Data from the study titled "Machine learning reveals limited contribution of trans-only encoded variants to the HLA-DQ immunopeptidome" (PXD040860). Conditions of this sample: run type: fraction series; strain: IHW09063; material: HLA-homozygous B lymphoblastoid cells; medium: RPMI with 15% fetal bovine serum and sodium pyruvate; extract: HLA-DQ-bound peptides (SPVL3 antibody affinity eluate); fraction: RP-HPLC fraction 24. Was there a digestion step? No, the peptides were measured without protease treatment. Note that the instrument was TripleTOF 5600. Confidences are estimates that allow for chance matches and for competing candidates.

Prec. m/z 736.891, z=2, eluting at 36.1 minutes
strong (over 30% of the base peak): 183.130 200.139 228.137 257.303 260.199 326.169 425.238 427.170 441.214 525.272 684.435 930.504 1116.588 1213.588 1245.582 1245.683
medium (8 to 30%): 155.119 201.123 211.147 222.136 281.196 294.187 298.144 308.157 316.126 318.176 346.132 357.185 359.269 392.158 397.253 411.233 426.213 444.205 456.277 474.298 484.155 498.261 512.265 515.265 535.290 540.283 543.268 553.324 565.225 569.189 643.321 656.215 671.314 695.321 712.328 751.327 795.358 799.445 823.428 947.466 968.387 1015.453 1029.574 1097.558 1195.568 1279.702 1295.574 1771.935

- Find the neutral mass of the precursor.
  The expression (m/z − 1.00728) × 2 evaluates to 1471.767 Da.

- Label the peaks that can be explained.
  200.139 is a2+ | 211.147 is int. PI | 228.137 is b2+ | 260.199 is y2+ | 326.169 is int. DPI | 357.185 is b3+ | 359.269 is y3+ | 425.238 is int. PIDV | 444.205 is b4+ | 456.277 is y4-H2O+ | 474.298 is y4+ | 525.272 is b5-H2O+ | 684.435 is y6+ | 799.445 is y7+ | 930.504 is y8+ | 1029.574 is y9+ | 1116.588 is y10+ | 1195.568 is b11-H2O+ | 1213.588 is b11+

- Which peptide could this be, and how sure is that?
  NIESVMDPIDVKI (confidence 99%)

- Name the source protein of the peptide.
  Glypican-4 (GPC4, O75487), residues 307 to 319 (shared; other genes: 1).

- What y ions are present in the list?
  y2, y3, y4, y6, y7, y8, y9 and y10.